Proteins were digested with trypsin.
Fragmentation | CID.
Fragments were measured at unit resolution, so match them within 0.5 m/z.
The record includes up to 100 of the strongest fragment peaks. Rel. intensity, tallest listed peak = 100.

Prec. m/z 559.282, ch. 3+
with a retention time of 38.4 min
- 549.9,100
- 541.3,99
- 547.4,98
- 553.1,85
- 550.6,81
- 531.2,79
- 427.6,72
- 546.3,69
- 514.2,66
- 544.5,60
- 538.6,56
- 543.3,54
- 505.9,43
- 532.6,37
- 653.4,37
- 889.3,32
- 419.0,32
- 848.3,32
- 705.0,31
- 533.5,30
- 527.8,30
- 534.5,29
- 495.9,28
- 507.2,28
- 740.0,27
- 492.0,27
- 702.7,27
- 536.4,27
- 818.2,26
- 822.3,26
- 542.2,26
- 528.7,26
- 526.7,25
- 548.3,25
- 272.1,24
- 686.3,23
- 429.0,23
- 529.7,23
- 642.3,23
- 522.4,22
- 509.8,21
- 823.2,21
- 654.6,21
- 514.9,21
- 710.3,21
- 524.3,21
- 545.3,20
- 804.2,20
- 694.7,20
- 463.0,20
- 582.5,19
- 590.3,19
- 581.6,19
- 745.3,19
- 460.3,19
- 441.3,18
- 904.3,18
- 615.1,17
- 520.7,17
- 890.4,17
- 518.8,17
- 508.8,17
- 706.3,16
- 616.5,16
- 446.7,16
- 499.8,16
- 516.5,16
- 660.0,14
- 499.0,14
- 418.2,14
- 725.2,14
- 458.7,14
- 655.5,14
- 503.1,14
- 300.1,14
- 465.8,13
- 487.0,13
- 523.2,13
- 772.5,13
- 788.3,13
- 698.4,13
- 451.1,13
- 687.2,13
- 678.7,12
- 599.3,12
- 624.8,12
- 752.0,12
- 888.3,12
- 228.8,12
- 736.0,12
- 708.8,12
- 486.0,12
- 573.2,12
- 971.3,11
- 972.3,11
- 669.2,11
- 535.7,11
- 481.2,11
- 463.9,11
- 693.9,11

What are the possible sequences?
SPSPPPDGSPAATPEIR
Match confidence: confident
Runners-up: n/a

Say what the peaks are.
272.1 (b3), 427.6 (y8++), 460.3 (b10++), 495.9 (b11++), 499.8 (y10++), 514.2 (y4), 531.2 (b12++), 686.3 (y6), 687.2 (y6 M+1), 822.3 (b9)

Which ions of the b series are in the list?
b3, b9, b10, b11 and b12.

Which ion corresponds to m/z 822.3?
m/z 822.3 is assigned as b9, that is, the first 9 residues (SPSPPPDGS), charge 1+.

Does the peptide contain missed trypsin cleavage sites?
No.

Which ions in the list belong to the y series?
y4, y6, y8 and y10.